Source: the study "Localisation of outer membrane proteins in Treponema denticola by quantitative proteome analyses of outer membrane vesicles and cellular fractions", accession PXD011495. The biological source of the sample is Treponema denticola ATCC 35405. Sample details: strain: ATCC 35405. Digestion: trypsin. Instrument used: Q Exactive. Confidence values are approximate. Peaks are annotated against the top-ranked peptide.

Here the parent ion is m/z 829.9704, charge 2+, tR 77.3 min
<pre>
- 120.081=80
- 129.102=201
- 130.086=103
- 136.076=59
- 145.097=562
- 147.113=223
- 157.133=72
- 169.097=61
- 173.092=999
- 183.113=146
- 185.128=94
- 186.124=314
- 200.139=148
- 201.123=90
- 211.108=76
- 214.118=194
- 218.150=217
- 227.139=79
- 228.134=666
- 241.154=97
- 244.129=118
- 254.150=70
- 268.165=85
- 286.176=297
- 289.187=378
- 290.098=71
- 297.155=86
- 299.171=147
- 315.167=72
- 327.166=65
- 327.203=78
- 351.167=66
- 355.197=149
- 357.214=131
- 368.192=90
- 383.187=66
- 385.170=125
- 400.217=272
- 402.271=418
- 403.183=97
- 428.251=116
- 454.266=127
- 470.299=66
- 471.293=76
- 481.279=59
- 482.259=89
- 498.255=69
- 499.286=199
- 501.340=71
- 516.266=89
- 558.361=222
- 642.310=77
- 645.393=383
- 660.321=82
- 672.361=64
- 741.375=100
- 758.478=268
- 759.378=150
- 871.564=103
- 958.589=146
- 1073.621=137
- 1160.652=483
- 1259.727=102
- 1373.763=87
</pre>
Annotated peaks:
147.113  y1+ +K
218.150  y2+ +A
289.187  y3+ +A
402.271  y4+ +I
501.340  y5+ +V
558.361  y6+ +G
645.393  y7+ +S
758.478  y8+ +L
871.564  y9+ +L
958.589  y10+ +S
1073.621  y11+ +D
1160.652  y12+ +S
1259.727  y13+ +V
1373.763  y14+ +N
173.092  b2+ +TA
286.176  b3+ +L
400.217  b4+ +N
499.286  b5+ +V
129.102  y1-H2O+
130.086  y1-NH3+
200.139  y2-H2O+
201.123  y2-NH3+
268.165  b3-H2O+
481.279  b5-H2O+
482.259  b5-NH3+
145.097  a2+
471.293  a5+
157.133  internal AL-CO
185.128  internal AL
186.124  internal NV-CO
214.118  internal NV
228.134  internal LN
244.129  internal SGV
290.098  internal SDS
299.171  internal ALN
327.203  internal LNV
357.214  internal LSGV
403.183  internal SDSL
Sequence: TALNVSDSLLSGVIAAK, 0.99
Monoisotopic mass: 1657.9251 Da; Mass error: +0.7 ppm; Explained intensity: 78%; Bonds covered: 15 of 16; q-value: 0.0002; Protein match: Sodium/dicarboxylate symporter family protein (TDE_0130, Q73RF9); Species: Treponema denticola; Observed mass: 1657.926 Da; Order not fixed by the main ion series: T1-A2